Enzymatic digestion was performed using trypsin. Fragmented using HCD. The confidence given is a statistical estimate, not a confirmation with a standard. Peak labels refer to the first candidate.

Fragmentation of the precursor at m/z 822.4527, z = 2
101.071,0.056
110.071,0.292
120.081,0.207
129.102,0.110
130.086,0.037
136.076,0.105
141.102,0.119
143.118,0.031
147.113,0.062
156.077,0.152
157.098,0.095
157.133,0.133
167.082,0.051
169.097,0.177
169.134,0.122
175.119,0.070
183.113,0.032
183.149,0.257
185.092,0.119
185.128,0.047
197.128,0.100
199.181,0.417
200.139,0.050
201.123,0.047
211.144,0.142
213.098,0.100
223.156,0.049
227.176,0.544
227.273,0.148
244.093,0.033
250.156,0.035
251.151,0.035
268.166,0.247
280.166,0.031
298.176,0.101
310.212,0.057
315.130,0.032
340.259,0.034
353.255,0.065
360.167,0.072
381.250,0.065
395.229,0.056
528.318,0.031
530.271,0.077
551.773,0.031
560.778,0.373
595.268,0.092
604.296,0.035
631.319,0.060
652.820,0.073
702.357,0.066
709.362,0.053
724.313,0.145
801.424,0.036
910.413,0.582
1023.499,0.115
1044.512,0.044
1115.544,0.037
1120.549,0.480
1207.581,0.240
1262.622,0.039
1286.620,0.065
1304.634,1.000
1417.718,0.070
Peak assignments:
- y_1 +R, 175.12
- y_5, 595.27
- y_6 +E, 724.31
- y_8 +SV, 910.41
- y_9 +I, 1023.50
- y_10 +P, 1120.55
- y_10++, 560.78
- y_11 +S, 1207.58
- y_11++, 604.30
- y_12 +P, 1304.63
- y_12++, 652.82
- y_13 +L, 1417.72
- y_13++, 709.36
- b_2 +LL, 227.18
- b_3 +L, 340.26
- y_3-NH3, 360.17
- y_10-H2O++, 551.77
- y_12-H2O, 1286.62
- a_2, 199.18
- internal PS-CO, 157.10
- internal PS-H2O, 167.08
- internal IS-H2O, 183.11
- internal LP-CO, 183.15
- internal PS, 185.09
- internal IS, 201.12
- internal LP, 211.14
- internal LPS-H2O, 280.17
- internal LPS, 298.18
- internal LPSP, 395.23
Proposed peptides: {"LLLPSPISVEMSAMR": "high, 90%"}
Modifications: none | Monoisotopic mass: 1642.8786 Da | Intensity explained: 64% | Bond coverage: 9 of 14 | Observed mass: 1642.891 Da | Order not fixed by the main ion series: S8-V9, M11-M14